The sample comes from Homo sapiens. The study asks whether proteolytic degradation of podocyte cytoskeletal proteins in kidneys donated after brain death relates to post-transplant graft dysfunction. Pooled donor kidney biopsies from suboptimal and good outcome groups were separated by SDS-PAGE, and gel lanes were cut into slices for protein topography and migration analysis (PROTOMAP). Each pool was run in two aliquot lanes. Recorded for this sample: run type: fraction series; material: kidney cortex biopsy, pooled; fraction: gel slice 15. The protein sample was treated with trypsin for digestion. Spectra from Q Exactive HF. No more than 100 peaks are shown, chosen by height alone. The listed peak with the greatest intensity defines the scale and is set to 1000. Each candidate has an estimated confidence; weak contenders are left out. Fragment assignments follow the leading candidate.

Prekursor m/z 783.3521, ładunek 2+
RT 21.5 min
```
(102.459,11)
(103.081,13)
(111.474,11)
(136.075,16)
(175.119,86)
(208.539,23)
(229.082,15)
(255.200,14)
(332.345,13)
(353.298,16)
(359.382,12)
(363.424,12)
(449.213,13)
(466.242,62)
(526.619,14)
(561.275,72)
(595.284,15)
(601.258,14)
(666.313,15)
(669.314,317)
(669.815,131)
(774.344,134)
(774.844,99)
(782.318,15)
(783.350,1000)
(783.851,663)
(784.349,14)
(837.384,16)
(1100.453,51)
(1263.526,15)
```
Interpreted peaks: 136.075 immonium Y, 175.119 y1, 229.082 b2, 449.213 y3-17, 466.242 y3, 561.275 y8^2, 595.284 y4, 601.258 b5, 669.314 y10^2, 669.815 y10^2+i, 774.344 prec-18^2, 774.844 prec-18^2+i, 783.350 prec^2, 783.851 prec^2+i, 784.349 prec^2+2i, 837.384 y6, 1100.453 b9, 1263.526 b10
Interpretation: (+42.01)-ADSERQNQEYQR (confidence 0.85) or something unlisted (confidence 0.15)
Monoisotopic mass: 1564.6866 Da; Error: +1.9 ppm; Explained intensity: 94%; Cleavages seen: 8 of 11; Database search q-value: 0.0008; Precursor neutral mass: 1564.690 Da